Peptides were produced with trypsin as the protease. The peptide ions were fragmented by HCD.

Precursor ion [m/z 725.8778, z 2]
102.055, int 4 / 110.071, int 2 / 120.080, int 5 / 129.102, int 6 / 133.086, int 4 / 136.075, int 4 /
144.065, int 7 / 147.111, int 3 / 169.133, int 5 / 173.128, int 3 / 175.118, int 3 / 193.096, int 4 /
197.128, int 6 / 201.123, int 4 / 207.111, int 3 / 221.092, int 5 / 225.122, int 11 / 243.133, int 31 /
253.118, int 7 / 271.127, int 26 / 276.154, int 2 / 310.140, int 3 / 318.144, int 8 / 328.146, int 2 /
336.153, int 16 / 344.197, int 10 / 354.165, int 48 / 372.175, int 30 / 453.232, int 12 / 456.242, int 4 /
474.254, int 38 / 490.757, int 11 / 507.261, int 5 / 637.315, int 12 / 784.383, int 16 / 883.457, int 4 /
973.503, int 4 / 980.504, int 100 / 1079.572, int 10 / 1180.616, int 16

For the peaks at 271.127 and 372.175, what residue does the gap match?
Observed difference: 101.048. Matching residue: threonine (T). Residue mass: 101.048.

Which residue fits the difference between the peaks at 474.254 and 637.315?
It works out to 163.061, which fits tyrosine (Y) (residue mass 163.063).

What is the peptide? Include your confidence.
  (+42.01)-EVTVPVFYPTEK (99%)

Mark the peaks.
980.504 [y8]; 354.165 [b3-H2O]; 474.254 [y4]; 243.133 [a2]; 372.175 [b3]; 271.127 [b2]; 1180.616 [y10]; 784.383 [y6]; 637.315 [y5]; 453.232 [b4-H2O]; 490.757 [y8++]; 1079.572 [y9]; 344.197 [int PVF]; 144.065 [a1]; 253.118 [b2-H2O]; 129.102 [y1-H2O]; 197.128 [int VP]; 507.261 [int PVFY]; 169.133 [int VP-CO]; 120.080 [imm F]; 102.055 [imm E]; 456.242 [y4-H2O]; 883.457 [y7]; 201.123 [int VT]; 136.075 [imm Y]; 147.111 [y1]; 173.128 [int VT-CO]; 310.140 [int PTE-H2O]; 328.146 [int PTE]; 276.154 [y2]

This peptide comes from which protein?
Cell surface glycoprotein MUC18 (MCAM, P43121), residues 240 to 251.